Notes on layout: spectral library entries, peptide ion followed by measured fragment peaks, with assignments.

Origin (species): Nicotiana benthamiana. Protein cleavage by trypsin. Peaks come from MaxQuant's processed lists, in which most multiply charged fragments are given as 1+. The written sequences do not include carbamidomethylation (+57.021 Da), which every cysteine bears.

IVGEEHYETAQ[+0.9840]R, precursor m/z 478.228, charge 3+
102.055 ... 55 immonium E
110.071 ... 98 immonium H
120.081 ... 32
127.086 ... 42
129.102 ... 111
130.086 ... 31
136.076 ... 68 immonium Y
138.055 ... 472
147.113 ... 38
155.081 ... 116
175.119 ... 109 y1
185.165 ... 214 a2
202.053 ... 223
212.103 ... 25
213.160 ... 37 b2
219.080 ... 287
232.141 ... 31
248.139 ... 36
262.153 ... 52
276.101 ... 225
276.133 ... 32
283.177 ... 26
291.671 ... 45
304.133 ... 56
312.167 ... 30
329.193 ... 412
333.123 ... 23
347.175 ... 273
368.193 ... 39
375.170 ... 104
379.665 ... 26
383.178 ... 31
401.192 ... 23
404.196 ... 29
429.234 ... 23
432.192 ... 27
443.235 ... 25
446.753 ... 148
453.173 ... 26 internal GEEH
476.246 ... 36 y4
480.740 ... 26
496.263 ... 22
514.272 ... 44
517.731 ... 51 y8(2+)
525.314 ... 326
564.315 ... 34
582.335 ... 989
600.315 ... 29
605.288 ... 74 y5
628.310 ... 29
681.404 ... 106
738.425 ... 999
768.350 ... 168 y6
905.411 ... 194 y7
938.496 ... 82
955.455 ... 39
955.537 ... 653
1016.445 ... 27 y8-H2O
1061.514 ... 34
1220.517 ... 519 y10
1319.584 ... 234 y11
1349.689 ... 72
1413.684 ... 61
1433.693 ... 28
Estimated probability: 95%

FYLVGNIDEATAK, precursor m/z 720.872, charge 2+
120.081 ... 215 immonium F
129.102 ... 23 y1-H2O
136.075 ... 259 immonium Y
147.113 ... 29 y1
166.061 ... 14
185.164 ... 128 internal LV-CO
199.180 ... 29
213.159 ... 45 internal LV
218.150 ... 30 y2
227.175 ... 34
244.165 ... 15
249.159 ... 39 internal YL-CO
273.134 ... 13
277.154 ... 57 internal YL
283.144 ... 768 a2
284.104 ... 26
301.129 ... 92
311.139 ... 913 b2
319.197 ... 51 y3
376.223 ... 11 internal YLV
379.201 ... 23
384.224 ... 10 internal LVGN
390.234 ... 72 y4
424.223 ... 337 b3
495.294 ... 24 a4
519.277 ... 73 y5
523.291 ... 11 b4
578.262 ... 10
600.260 ... 11
634.303 ... 134 y6
683.295 ... 16
701.309 ... 17
747.387 ... 71 y7
754.331 ... 16
782.365 ... 11
861.430 ... 117 y8
900.439 ... 13 y9-H2O
901.433 ... 19 y9-NH3
918.451 ... 999 y9
999.503 ... 24 y10-H2O
1017.519 ... 635 y10
1037.498 ... 17
1101.497 ... 32
1112.590 ... 18 y11-H2O
1130.603 ... 446 y11
1141.657 ... 174
1214.579 ... 14
1293.665 ... 22 y12
1422.725 ... 14
Estimated probability: 99%